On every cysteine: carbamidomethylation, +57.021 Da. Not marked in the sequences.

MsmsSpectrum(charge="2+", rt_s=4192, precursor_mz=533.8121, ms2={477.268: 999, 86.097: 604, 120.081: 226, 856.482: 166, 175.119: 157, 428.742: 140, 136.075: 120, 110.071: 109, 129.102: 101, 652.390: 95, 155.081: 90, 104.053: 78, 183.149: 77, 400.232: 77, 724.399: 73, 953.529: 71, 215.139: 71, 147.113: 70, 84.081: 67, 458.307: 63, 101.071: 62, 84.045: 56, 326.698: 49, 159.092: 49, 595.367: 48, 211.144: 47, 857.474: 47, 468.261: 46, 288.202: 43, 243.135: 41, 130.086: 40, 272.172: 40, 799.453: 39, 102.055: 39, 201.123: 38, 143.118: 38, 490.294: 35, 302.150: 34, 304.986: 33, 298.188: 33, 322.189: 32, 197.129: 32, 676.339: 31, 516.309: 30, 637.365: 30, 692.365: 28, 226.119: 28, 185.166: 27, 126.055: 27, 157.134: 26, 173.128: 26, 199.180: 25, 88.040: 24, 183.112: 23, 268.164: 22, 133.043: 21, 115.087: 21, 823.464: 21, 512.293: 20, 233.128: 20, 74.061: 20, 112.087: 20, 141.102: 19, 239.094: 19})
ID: IPGFGHAVLR
Est. probability: 99%
PTMs: none
Molecular formula: C50H79N15O11
Precursor mass error: +1.2 ppm
Measured neutral mass: 1065.610 Da
Annotation: {"y9++": 477.27, "imm. L/I": 86.10, "imm. F": 120.08, "y8": 856.48, "y1": 175.12, "y8++": 428.74, "imm. H": 110.07, "y6": 652.39, "internal PG": 155.08, "a2": 183.15, "y7++": 400.23, "y9": 953.53, "y4": 458.31, "y6++": 326.70, "y5": 595.37, "b2": 211.14, "y2": 288.20, "y7": 799.45, "internal PGF": 302.15, "y5++": 298.19, "b3": 268.16, "imm. R-NH3": 112.09}

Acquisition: The proteins underwent trypsin digestion. Acquisition: HCD on Q Exactive HF-X.